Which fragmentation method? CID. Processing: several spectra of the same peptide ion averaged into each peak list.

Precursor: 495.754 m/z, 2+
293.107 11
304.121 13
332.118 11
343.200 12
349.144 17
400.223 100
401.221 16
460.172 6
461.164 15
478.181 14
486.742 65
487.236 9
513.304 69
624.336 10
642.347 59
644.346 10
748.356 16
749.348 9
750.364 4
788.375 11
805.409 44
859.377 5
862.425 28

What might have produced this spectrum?
QGYEIGPAR - 99%

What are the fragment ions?
  293.107 internal YE
  332.118 b3-NH3
  343.200 y3
  349.144 b3
  400.223 y4
  401.221 y4 iso1
  460.172 b4-H2O
  461.164 b4-NH3
  478.181 b4
  486.742 precursor-H2O^2
  487.236 precursor-NH3^2
  513.304 y5
  624.336 y6-H2O
  642.347 y6
  788.375 y7-NH3
  805.409 y7
  862.425 y8

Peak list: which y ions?
y3, y4, y5, y6, y7 and y8.